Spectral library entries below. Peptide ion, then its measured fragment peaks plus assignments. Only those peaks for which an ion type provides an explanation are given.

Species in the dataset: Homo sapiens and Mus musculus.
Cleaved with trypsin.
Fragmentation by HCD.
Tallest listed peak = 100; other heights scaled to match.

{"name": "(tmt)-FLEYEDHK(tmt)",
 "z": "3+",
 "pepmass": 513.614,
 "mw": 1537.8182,
 "peaks": [[110.071, 40, "immonium H"], [120.080, 6, "immonium F"], [136.075, 43, "immonium Y"], [225.098, 5, "internal-DH-CO"], [230.170, 76, "intact tag"], [243.134, 3, "internal-LE"], [253.093, 9, "internal-DH"], [257.171, 51, "y2++"], [265.118, 4, "internal-EY-CO"], [293.112, 4, "internal-EY"], [305.678, 6, "y3-H2O++"], [314.684, 16, "y3++"], [349.243, 9, "a1"], [370.200, 9, "y4-H2O++"], [376.275, 100, "y1"], [377.237, 31, "b1"], [379.204, 4, "y4++"], [460.738, 7, "y5++"], [461.239, 7, "y5++ isotope"], [462.328, 7, "a2"], [490.322, 36, "b2"], [507.611, 3, "parent-H2O+++"], [591.370, 11, "a3"], [610.350, 3, "y3-H2O"], [619.365, 80, "b3"], [628.360, 21, "y3"], [739.397, 6, "y4-H2O"], [754.432, 8, "a4"], [757.402, 7, "y4"], [782.426, 18, "b4"], [783.430, 19, "b4 isotope"], [883.473, 5, "a5"], [911.469, 8, "b5"], [920.472, 3, "y5"], [1026.495, 18, "b6"]]}
Match confidence: 99%

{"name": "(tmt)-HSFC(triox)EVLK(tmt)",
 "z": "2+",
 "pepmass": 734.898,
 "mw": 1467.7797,
 "peaks": [[110.071, 3, "immonium H"], [230.170, 70, "intact tag"], [339.234, 11, "a1"], [367.229, 38, "b1"], [376.275, 100, "y1"], [426.267, 6, "a2"], [436.251, 6, "b2-H2O"], [454.261, 36, "b2"], [489.359, 81, "y2"], [573.335, 14, "a3"], [583.318, 12, "b3-H2O"], [588.428, 52, "y3"], [601.329, 40, "b3"], [699.458, 9, "y4-H2O"], [717.471, 46, "y4"], [752.323, 5, "b4"], [853.371, 5, "a5"], [863.351, 2, "b5-H2O"], [881.364, 12, "b5"], [980.432, 3, "b6"]]}
Match confidence: 90%

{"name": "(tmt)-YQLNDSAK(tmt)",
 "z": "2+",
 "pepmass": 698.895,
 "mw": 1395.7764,
 "peaks": [[230.170, 100, "intact tag"], [365.239, 13, "a1"], [376.276, 29, "y1"], [393.234, 22, "b1"], [447.313, 7, "y2"], [493.298, 8, "a2"], [521.293, 28, "b2"], [534.346, 30, "y3"], [606.384, 5, "a3"], [634.376, 8, "b3"], [649.373, 8, "y4"], [748.421, 6, "b4"], [763.416, 12, "y5"], [863.449, 21, "b5"], [876.501, 10, "y6"], [950.480, 5, "b6"], [1004.556, 8, "y7"]]}
Match confidence: 99%

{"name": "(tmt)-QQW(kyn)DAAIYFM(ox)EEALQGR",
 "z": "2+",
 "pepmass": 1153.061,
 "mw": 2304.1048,
 "peaks": [[136.076, 10, "immonium Y"], [158.092, 9, "y1-NH3"], [175.119, 27, "y1"], [230.170, 100, "intact tag"], [232.140, 10, "y2"], [330.234, 47, "a1"], [343.173, 9, "y3-NH3"], [358.229, 67, "b1"], [360.199, 7, "y3"], [458.290, 10, "a2"], [473.283, 9, "y4"], [486.288, 30, "b2"], [544.320, 39, "y5"], [673.362, 17, "y6"], [676.361, 14, "b3"], [774.364, 7, "b4-NH3"], [784.395, 10, "y7-H2O"], [791.387, 67, "b4"], [802.408, 12, "y7"], [862.423, 30, "b5"], [885.440, 12, "y8-CH4SO"], [905.473, 9, "a6"], [916.438, 7, "b6-NH3"], [933.462, 58, "b6"], [1018.545, 8, "a7"], [1032.508, 14, "y9-CH4SO"], [1046.546, 42, "b7"], [1195.572, 16, "y10-CH4SO"], [1196.576, 18, "y10-CH4SO isotope"], [1209.611, 19, "b8"], [1308.660, 7, "y11-CH4SO"], [1309.658, 9, "y11-CH4SO isotope"], [1379.691, 10, "y12-CH4SO"], [1380.691, 13, "y12-CH4SO isotope"], [1450.730, 26, "y13-CH4SO"], [1565.763, 6, "y14-CH4SO"]]}
Match confidence: 90%

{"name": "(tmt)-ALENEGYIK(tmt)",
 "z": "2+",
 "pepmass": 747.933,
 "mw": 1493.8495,
 "peaks": [[136.076, 3, "immonium Y"], [230.170, 100, "intact tag"], [273.212, 21, "a1"], [301.207, 27, "b1"], [376.277, 31, "y1"], [386.293, 5, "a2"], [414.293, 11, "b2"], [489.362, 12, "y2"], [515.343, 3, "a3"], [543.338, 13, "b3"], [652.425, 4, "y3"], [657.386, 6, "b4"], [709.447, 10, "y4"], [758.427, 6, "a5"], [786.428, 7, "b5"], [838.488, 4, "y5"], [843.450, 9, "b6"], [952.531, 4, "y6"], [1006.515, 14, "b7"], [1119.593, 4, "b8"], [1194.678, 5, "y8"]]}
Match confidence: 99%